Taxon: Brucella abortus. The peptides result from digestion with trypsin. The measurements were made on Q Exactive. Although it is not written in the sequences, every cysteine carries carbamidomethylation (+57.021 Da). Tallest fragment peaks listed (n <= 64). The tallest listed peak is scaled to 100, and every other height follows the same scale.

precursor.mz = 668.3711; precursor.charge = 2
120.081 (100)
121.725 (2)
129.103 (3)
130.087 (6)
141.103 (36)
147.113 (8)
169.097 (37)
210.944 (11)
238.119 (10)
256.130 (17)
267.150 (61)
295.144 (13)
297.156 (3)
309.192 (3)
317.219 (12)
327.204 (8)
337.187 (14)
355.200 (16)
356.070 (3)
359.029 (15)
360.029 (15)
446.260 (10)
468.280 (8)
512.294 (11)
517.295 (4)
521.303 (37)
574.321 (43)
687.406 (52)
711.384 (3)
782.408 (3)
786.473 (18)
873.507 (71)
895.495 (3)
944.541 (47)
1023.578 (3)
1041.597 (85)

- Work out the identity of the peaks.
  120.081 = imm. F, 129.103 = y1-H2O, 130.087 = y1-NH3, 141.103 = int PA-CO, 147.113 = y1, 169.097 = int PA, 238.119 = int PAS-H2O, 256.130 = int PAS, 267.150 = a2, 295.144 = b2, 317.219 = y3, 355.200 = int PASV, 446.260 = y4, 468.280 = int PASVL, 512.294 = y11-H2O++, 517.295 = y5, 521.303 = y11++, 574.321 = y6, 687.406 = y7, 786.473 = y8, 873.507 = y9, 944.541 = y10, 1023.578 = y11-H2O, 1041.597 = y11

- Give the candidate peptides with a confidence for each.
  FFPASVLGAEGIK
Confidence: firm

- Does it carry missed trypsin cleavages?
  No missed sites.

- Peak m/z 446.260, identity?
  The signal at m/z 446.260 corresponds to y4, namely the last 4 residues (EGIK), charge 1+.

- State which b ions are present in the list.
  b2.